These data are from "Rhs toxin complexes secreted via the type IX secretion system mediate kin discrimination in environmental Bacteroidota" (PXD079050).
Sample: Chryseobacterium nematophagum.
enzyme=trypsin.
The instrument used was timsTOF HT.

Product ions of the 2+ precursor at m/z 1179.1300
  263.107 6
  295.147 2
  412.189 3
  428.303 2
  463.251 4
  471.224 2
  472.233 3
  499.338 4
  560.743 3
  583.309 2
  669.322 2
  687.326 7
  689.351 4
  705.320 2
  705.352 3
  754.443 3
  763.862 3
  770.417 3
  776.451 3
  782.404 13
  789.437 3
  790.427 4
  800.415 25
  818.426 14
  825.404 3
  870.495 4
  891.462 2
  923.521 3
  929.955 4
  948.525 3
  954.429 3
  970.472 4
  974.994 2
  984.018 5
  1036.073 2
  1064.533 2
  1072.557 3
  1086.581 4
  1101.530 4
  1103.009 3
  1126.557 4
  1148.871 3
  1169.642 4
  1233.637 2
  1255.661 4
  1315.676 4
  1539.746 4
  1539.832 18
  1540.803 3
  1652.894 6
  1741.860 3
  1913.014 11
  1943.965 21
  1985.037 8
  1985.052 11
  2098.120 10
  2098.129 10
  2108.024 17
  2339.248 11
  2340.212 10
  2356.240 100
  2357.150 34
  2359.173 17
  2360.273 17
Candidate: ITTQSSSIPWAVYFTVLSQTK (confidence 0.90)
Precursor mass error: +5.9 ppm | Explained intensity: 18% | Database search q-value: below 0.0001 | Organism: Chryseobacterium nematophagum | Observed mass: 2356.245 Da | Order not fixed by the main ion series: I1-S7, P9-V12, T15-L17, S18-K21
Peak assignments: y4 = 463.25 | b7-H2O = 687.33 | b7 = 705.35 | y13(2+) = 770.42 | y7 = 776.45 | a8 = 790.43 | b8-H2O = 800.42 | b8 = 818.43 | y8 = 923.52 | y9 = 1086.58 | y13 = 1539.83 | y14 = 1652.89